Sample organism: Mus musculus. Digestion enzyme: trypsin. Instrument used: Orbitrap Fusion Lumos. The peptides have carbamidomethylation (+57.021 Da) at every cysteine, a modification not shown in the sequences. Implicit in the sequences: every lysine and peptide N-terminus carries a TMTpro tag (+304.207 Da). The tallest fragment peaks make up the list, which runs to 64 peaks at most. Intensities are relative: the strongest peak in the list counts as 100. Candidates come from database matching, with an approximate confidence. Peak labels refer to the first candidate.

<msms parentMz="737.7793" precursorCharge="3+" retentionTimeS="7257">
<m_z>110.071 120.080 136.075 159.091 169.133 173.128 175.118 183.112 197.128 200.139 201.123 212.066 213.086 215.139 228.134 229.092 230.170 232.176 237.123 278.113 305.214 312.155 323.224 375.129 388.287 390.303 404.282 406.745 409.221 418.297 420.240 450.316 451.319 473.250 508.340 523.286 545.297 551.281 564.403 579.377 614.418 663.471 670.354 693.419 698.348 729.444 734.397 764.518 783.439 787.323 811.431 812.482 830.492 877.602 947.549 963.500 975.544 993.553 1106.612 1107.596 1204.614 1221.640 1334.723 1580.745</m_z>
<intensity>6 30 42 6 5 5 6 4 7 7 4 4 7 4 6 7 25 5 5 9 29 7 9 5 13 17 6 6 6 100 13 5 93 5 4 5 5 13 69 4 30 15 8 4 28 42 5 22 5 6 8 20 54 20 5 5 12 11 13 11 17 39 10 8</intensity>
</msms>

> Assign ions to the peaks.
y1+ +K at 451.319, y2+ +L at 564.403, y3+ +V at 663.471, y4+ +T at 764.518, y5+ +L at 877.602, b1+ +I at 418.297, b3+ +PV at 614.418, b4+ +D at 729.444, b5+ +T at 830.492, b6+ +Y at 993.553, b7+ +N at 1107.596, b8+ +N at 1221.640, b9+ +I at 1334.723, b5-H2O+ at 812.482, b6-H2O+ at 975.544, b8-NH3+ at 1204.614, a1+ at 390.303, internal PV-CO at 169.133, internal TV-CO at 173.128, internal TV-H2O at 183.112, internal PV at 197.128, internal NI-CO at 200.139, internal TV at 201.123, internal LT at 215.139, internal NI at 228.134, internal NN at 229.092, internal YN at 278.113, internal PVD at 312.155, imm(Y) at 136.075, intact tag at 305.214

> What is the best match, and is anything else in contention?
IPVDTYNNILTVLK (high, 99%)

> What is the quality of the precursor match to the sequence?
m/z calculated: 737.7797. Resulting error: -0.5 ppm.

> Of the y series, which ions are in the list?
y1, y2, y3, y4 and y5.

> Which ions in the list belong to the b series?
b1, b3, b4, b5, b6, b7, b8 and b9.